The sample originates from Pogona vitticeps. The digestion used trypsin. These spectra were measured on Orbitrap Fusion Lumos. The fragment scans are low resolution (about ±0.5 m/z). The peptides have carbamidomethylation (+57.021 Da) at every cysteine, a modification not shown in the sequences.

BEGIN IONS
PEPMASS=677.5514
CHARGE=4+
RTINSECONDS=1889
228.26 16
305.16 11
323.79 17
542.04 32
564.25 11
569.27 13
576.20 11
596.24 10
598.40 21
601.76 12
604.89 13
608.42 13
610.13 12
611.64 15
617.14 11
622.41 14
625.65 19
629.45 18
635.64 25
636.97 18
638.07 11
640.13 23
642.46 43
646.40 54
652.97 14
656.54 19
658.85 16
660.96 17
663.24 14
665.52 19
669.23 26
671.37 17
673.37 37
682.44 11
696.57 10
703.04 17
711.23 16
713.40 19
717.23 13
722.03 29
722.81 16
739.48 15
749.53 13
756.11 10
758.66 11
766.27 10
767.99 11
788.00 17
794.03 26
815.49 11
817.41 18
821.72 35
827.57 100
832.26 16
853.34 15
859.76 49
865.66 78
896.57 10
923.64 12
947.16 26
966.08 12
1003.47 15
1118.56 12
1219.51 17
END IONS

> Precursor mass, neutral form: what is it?
2706.176 Da [(m/z − 1.00728) × 4].

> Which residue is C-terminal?
K, that is, lysine.

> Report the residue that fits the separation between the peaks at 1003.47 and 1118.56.
The spacing of 115.09 matches aspartate (D), whose residue mass is 115.03.

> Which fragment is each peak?
228.26 [b2]; 305.16 [y3]; 323.79 [y6^2+]; 610.13 [y12^2+]; 646.40 [y6]; 669.23 [b6-H2O]; 673.37 [parent-H2O^4+]; 703.04 [y14^2+]; 717.23 [y20^3+]; 815.49 [b7]; 817.41 [y8]; 827.57 [y23^3+]; 832.26 [y16^2+]; 853.34 [b15^2+]; 865.66 [y24^3+]; 896.57 [y17^2+]; 947.16 [y18^2+]; 1003.47 [y10]; 1118.56 [y11]; 1219.51 [y12]

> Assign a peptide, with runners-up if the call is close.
{"LNTDDQKTEEEGKTDGEGNPEDGTK": "confident"}

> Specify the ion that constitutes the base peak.
The peak at m/z 827.57 is the ion y23^3+, which here means the last 23 residues (TDDQKTEEEGKTDGEGNPEDGTK), charge 3+.

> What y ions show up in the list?
y3, y6, y8, y10, y11, y12, y14, y16, y17, y18, y20, y23 and y24.

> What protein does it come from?
Sodium channel regulatory subunit beta-2 isoform X1 (SCN2B, A0A6J0TNH3), residues 214 to 238.